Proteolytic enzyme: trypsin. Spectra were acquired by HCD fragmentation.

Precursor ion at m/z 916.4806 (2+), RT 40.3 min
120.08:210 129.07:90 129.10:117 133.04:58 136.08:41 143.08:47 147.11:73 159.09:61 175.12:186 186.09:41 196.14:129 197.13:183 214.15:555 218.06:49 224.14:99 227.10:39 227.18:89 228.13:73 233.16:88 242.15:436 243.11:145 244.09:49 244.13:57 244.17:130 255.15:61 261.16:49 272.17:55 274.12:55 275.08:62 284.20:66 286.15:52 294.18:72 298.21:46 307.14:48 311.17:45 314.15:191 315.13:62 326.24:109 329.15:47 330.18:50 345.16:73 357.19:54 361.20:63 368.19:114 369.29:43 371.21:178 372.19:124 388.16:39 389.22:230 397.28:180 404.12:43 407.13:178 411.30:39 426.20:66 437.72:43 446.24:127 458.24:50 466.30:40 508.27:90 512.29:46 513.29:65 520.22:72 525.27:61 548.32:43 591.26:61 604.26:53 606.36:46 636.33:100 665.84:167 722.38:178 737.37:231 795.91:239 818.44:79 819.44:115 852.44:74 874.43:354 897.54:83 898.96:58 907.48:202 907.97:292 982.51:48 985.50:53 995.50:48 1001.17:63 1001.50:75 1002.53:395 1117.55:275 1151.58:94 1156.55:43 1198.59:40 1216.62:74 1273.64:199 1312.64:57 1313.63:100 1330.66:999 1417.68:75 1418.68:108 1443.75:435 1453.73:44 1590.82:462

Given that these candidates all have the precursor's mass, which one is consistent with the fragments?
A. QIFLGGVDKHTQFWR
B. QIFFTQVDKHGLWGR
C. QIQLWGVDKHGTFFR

Candidate A. The b and y ion matches total 18 for A, 8 for B and 5 for C.

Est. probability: 0.99
Fragment annotation:
175.12 → y1
361.20 → y2
508.27 → y3
636.33 → y4
737.37 → y5
874.43 → y6
1002.53 → y7
1117.55 → y8
1216.62 → y9
1273.64 → y10
1330.66 → y11
665.84 → y11^2
1443.75 → y12
722.38 → y12^2
1590.82 → y13
795.91 → y13^2
242.15 → b2
389.22 → b3
985.50 → y7-17
1313.63 → y11-17
224.14 → b2-18
371.21 → b3-18
372.19 → b3-17
214.15 → a2
907.48 → precursor-18^2
907.97 → precursor-17^2
228.13 → internal-LGG
233.16 → internal-IF-28
244.13 → internal-DK
261.16 → internal-IF
329.15 → internal-GGVD
120.08 → imm. F
159.09 → imm. W